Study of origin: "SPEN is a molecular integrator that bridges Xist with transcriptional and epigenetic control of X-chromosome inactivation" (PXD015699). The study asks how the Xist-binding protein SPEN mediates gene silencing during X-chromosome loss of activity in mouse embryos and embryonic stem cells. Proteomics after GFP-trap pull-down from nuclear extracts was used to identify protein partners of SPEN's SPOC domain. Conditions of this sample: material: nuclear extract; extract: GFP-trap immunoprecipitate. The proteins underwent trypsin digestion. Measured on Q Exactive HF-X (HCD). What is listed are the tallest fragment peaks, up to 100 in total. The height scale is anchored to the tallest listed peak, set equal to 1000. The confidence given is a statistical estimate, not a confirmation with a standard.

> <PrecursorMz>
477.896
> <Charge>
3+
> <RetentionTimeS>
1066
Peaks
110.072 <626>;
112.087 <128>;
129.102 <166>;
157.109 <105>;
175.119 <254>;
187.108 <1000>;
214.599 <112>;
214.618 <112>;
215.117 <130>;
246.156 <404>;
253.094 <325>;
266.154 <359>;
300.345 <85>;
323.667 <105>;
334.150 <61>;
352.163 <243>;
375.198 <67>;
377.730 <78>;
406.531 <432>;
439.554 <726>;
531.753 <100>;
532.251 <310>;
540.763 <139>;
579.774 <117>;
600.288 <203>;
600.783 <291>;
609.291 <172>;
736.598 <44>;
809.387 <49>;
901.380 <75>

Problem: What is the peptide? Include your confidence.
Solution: DVHDYRDREAR
Probability correct: 98%

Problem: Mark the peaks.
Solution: imm. H (110.07); imm. R-NH3 (112.09); y1-H2O (157.11); y1 (175.12); a2 (187.11); y2 (246.16); int HD (253.09); y4²⁺ (266.15); y5²⁺ (323.67); b3-H2O (334.15); b3 (352.16); y3 (375.20); y9³⁺ (406.53); y10³⁺ (439.55); y8-H2O²⁺ (531.75); y8-NH3²⁺ (532.25); y8²⁺ (540.76); y9-H2O²⁺ (600.29); y9-NH3²⁺ (600.78); y9²⁺ (609.29); b7 (901.38)